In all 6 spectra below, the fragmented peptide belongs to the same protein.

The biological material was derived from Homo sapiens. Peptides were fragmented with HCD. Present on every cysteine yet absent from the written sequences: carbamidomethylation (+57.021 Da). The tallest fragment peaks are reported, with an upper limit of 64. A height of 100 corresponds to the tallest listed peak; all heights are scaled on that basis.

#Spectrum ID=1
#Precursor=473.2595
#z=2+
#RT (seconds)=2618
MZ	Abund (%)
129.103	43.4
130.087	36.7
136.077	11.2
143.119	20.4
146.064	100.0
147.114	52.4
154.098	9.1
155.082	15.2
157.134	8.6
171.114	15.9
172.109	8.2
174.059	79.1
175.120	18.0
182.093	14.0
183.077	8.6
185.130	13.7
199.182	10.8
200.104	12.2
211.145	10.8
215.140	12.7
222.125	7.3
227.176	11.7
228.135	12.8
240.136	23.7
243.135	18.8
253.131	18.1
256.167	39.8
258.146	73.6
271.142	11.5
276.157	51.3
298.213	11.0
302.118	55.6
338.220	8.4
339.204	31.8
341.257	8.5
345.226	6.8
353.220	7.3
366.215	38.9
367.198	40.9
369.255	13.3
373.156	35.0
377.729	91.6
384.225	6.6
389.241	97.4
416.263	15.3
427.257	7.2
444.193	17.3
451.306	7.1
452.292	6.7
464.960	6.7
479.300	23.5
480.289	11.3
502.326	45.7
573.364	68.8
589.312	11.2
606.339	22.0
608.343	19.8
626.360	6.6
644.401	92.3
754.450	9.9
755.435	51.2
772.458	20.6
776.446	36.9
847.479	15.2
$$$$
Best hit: (ac)-MQAALLEK
ID confidence: very high, 99%
Assigned peaks:
- 129.103: y1-H2O
- 130.087: y1-NH3
- 146.064: a1
- 147.114: y1
- 157.134: AL-CO internal
- 172.109: QA-CO internal
- 174.059: b1
- 185.130: AL internal
- 199.182: LL-CO internal
- 200.104: QA internal
- 215.140: LE-CO internal
- 227.176: LL internal
- 243.135: LE internal
- 256.167: AAL internal
- 258.146: y2-H2O
- 271.142: QAA internal
- 276.157: y2
- 298.213: ALL internal
- 302.118: b2
- 369.255: AALL internal
- 373.156: b3
- 377.729: y7-H2O(2+)
- 384.225: QAAL internal
- 389.241: y3
- 427.257: ALLE internal
- 444.193: b4
- 502.326: y4
- 573.364: y5
- 644.401: y6
- 754.450: y7-H2O
- 755.435: y7-NH3
- 772.458: y7

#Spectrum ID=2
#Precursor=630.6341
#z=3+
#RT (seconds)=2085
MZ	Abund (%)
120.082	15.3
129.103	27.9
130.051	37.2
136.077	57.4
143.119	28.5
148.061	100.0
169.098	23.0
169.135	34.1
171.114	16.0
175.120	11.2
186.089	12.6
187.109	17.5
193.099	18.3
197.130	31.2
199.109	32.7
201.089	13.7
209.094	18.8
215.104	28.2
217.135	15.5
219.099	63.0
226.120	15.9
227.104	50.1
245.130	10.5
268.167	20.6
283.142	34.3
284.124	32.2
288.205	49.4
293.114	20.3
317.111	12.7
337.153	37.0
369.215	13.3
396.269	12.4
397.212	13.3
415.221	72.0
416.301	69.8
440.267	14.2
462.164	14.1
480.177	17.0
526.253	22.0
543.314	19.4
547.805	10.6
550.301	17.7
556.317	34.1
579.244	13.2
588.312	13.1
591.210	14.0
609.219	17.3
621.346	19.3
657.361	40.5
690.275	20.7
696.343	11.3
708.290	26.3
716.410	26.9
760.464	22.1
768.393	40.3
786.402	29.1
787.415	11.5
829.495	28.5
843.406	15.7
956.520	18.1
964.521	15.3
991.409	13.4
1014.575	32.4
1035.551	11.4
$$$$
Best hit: VDSGGYEPEGLENKPVAE
ID confidence: very high, 99%
Assigned peaks:
- 130.051: y1-H2O
- 136.077: immonium Y
- 148.061: y1
- 187.109: a2
- 201.089: y2-H2O
- 215.104: b2
- 219.099: y2
- 268.167: PVA internal
- 284.124: b3-H2O
- 317.111: DSGG internal
- 397.212: y4-H2O
- 415.221: y4
- 526.253: PEGLE internal
- 543.314: y5
- 579.244: b6
- 657.361: y6
- 690.275: b7-H2O
- 708.290: b7
- 768.393: y7-H2O
- 786.402: y7
- 956.520: y9
- 991.409: b10

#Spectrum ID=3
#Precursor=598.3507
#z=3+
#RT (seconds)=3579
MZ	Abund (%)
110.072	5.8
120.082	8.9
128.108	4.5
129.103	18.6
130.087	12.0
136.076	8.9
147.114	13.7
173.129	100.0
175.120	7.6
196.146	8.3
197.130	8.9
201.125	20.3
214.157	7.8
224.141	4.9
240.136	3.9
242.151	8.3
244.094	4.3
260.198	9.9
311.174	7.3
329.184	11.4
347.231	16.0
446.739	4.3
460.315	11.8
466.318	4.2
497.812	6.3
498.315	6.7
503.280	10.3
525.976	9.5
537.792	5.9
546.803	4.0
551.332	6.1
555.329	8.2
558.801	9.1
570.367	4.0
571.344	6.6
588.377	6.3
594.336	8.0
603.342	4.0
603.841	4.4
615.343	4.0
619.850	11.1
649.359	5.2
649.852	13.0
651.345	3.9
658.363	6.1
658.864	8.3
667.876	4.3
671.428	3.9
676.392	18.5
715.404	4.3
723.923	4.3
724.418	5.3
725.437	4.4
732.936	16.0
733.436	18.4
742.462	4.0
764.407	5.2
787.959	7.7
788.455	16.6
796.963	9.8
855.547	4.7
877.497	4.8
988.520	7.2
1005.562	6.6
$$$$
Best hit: SLQLLEDRLHQLSLK
ID confidence: very high, 99%
Assigned peaks:
- 110.072: immonium H
- 129.103: y1-H2O
- 130.087: y1-NH3
- 147.114: y1
- 173.129: a2
- 201.125: b2
- 214.157: LQ-CO internal
- 242.151: LQ internal
- 260.198: y2
- 311.174: b3-H2O
- 329.184: b3
- 347.231: y3
- 460.315: y4
- 497.812: y8(2+)
- 498.315: y8(2+)+i
- 555.329: y9(2+)
- 570.367: y5-H2O
- 571.344: y5-NH3
- 588.377: y5
- 594.336: b10-H2O(2+)
- 603.342: b10(2+)
- 603.841: b10(2+)+i
- 619.850: y10(2+)
- 658.363: b11-H2O(2+)
- 658.864: b11-H2O(2+)+i
- 667.876: y11-NH3(2+)
- 676.392: y11(2+)
- 715.404: b12-NH3(2+)
- 723.923: y12-H2O(2+)
- 724.418: y12-NH3(2+)
- 725.437: y6
- 732.936: y12(2+)
- 733.436: y12(2+)+i
- 787.959: y13-H2O(2+)
- 788.455: y13-NH3(2+)
- 796.963: y13(2+)

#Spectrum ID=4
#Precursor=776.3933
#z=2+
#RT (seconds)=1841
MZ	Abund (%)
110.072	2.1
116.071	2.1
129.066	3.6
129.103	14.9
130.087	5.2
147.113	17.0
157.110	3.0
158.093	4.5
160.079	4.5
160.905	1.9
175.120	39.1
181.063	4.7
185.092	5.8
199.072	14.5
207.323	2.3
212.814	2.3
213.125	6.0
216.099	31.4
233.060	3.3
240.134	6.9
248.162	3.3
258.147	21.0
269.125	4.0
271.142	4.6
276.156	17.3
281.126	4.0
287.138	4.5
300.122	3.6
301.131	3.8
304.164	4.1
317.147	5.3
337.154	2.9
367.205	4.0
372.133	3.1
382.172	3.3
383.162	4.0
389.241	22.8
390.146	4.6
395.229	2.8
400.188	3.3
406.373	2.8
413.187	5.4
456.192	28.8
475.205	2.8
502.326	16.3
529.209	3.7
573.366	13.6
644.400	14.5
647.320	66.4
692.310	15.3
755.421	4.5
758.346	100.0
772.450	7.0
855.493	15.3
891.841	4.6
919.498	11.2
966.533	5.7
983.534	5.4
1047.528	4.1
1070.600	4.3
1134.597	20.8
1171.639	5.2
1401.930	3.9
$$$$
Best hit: TNTTSQM(ox)QAALLEK
ID confidence: very high, 99%
Assigned peaks:
- 129.103: y1-H2O
- 130.087: y1-NH3
- 147.113: y1
- 199.072: b2-NH3
- 216.099: b2
- 258.147: y2-H2O
- 271.142: QAA internal
- 276.156: y2
- 300.122: b3-NH3
- 317.147: b3
- 389.241: y3
- 400.188: b4-H2O
- 502.326: y4
- 573.366: y5
- 644.400: y6
- 855.493: y8-CH4SO
- 919.498: y8
- 1134.597: y10
- 1171.639: y11-CH4SO

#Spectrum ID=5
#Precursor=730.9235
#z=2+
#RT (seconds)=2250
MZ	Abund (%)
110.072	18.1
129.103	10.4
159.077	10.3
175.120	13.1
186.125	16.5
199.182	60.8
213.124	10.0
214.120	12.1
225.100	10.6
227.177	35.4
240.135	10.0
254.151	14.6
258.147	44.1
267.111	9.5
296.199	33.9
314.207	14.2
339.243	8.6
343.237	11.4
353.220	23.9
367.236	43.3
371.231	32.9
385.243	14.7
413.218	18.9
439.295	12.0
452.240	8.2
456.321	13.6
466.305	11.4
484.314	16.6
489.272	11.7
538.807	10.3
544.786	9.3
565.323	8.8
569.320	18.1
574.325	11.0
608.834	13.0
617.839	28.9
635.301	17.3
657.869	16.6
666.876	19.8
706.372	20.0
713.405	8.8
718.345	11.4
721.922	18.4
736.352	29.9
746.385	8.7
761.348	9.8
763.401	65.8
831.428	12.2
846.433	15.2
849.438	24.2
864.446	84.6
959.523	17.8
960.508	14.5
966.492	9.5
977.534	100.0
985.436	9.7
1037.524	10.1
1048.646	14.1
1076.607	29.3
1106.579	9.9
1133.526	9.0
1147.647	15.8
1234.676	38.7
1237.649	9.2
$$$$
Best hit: LLSAVLTGHRHEK
ID confidence: very high, 99%
Assigned peaks:
- 110.072: immonium H
- 129.103: y1-H2O
- 159.077: SA internal
- 199.182: a2
- 227.177: b2
- 258.147: y2-H2O
- 267.111: HE internal
- 296.199: b3-H2O
- 314.207: b3
- 367.236: b4-H2O
- 371.231: LSAV internal
- 385.243: b4
- 413.218: y3
- 452.240: TGHR internal
- 456.321: a5
- 466.305: b5-H2O
- 484.314: b5
- 489.272: y8(2+)
- 538.807: y9(2+)
- 565.323: y10-H2O(2+)
- 569.320: y4
- 574.325: y10(2+)
- 608.834: y11-H2O(2+)
- 617.839: y11(2+)
- 657.869: b12(2+)
- 706.372: y5
- 721.922: precursor-H2O(2+)
- 746.385: y6-NH3
- 763.401: y6
- 846.433: y7-H2O
- 864.446: y7
- 959.523: y8-H2O
- 960.508: y8-NH3
- 977.534: y8
- 1048.646: b10
- 1076.607: y9
- 1147.647: y10
- 1234.676: y11

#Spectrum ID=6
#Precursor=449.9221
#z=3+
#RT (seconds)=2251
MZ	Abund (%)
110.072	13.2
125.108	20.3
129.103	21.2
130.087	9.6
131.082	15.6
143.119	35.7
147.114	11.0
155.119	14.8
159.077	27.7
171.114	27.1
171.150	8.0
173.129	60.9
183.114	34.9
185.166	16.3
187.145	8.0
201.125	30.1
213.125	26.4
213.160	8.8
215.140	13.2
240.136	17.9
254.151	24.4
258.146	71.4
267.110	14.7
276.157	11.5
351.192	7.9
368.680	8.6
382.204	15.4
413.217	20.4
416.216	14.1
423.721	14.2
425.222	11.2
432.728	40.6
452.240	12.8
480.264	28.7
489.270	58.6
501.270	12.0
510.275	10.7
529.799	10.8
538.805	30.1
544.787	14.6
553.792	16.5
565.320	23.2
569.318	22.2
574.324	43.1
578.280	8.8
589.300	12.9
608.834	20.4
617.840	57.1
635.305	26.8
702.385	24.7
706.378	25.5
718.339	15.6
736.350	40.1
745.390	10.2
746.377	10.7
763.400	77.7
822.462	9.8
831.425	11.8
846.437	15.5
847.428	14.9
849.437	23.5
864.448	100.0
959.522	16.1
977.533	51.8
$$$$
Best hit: LSAVLTGHRHEK
ID confidence: very high, 99%
Assigned peaks:
- 110.072: immonium H
- 129.103: y1-H2O
- 130.087: y1-NH3
- 131.082: SA-CO internal
- 143.119: AV-CO internal
- 147.114: y1
- 159.077: SA internal
- 171.114: AV internal
- 173.129: a2
- 183.114: b2-H2O
- 185.166: VL-CO internal
- 187.145: LT-CO internal
- 201.125: b2
- 213.160: VL internal
- 215.140: LT internal
- 254.151: b3-H2O
- 258.146: y2-H2O
- 267.110: HE internal
- 276.157: y2
- 351.192: GHR internal
- 382.204: y6(2+)
- 413.217: y3
- 423.721: y7-H2O(2+)
- 432.728: y7(2+)
- 452.240: TGHR internal
- 480.264: y8-H2O(2+)
- 489.270: y8(2+)
- 529.799: y9-H2O(2+)
- 538.805: y9(2+)
- 565.320: y10-H2O(2+)
- 569.318: y4
- 574.324: y10(2+)
- 608.834: y11-H2O(2+)
- 617.840: y11(2+)
- 706.378: y5
- 745.390: y6-H2O
- 746.377: y6-NH3
- 763.400: y6
- 846.437: y7-H2O
- 847.428: y7-NH3
- 864.448: y7
- 959.522: y8-H2O
- 977.533: y8

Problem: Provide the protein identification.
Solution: EMILIN-1 (EMILIN1, Q9Y6C2).

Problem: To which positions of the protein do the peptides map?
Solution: TNTTSQMQAALLEK (765-778), MQAALLEK (771-778), SLQLLEDRLHQLSLK (796-810), LLSAVLTGHRHEK (916-928), LSAVLTGHRHEK (917-928), VDSGGYEPEGLENKPVAE (943-960).

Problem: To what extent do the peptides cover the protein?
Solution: The peptides cover 60 of the 1016 residues, i.e. 6%.